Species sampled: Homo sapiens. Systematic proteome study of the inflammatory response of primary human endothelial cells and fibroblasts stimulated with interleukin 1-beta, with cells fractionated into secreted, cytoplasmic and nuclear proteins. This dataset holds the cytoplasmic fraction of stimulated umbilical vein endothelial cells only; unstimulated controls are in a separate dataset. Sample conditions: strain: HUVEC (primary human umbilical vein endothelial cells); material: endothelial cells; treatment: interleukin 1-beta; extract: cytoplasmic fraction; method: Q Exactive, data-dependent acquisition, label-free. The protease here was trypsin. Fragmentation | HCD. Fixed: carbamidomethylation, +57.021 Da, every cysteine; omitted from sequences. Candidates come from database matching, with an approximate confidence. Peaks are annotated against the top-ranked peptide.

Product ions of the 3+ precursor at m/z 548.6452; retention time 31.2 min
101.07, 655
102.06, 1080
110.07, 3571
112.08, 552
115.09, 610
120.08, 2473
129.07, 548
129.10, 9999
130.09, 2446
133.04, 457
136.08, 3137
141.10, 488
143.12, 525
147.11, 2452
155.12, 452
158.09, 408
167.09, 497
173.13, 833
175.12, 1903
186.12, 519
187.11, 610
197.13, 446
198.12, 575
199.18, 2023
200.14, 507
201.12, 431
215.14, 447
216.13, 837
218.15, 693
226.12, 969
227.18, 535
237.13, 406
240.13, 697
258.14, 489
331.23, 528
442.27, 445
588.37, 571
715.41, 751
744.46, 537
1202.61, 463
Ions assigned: 147.11 is y1 +K; 218.15 is y2 +A; 331.23 is y3 +L; 588.37 is y5 +KE; 744.46 is y7 +GV; 227.18 is b2 +LL; 129.10 is y1-H2O; 130.09 is y1-NH3; 200.14 is y2-H2O; 201.12 is y2-NH3; 442.27 is y4-H2O; 199.18 is a2; 102.06 is immonium E
Possible identities:
  LLSKEEEAGVKELAK 99%
Monoisotopic mass: 1642.9142 Da; Error: -0.2 ppm; Explained intensity: 48%; Protein match: Rho GTPase-activating protein 24 (ARHGAP24, Q8N264)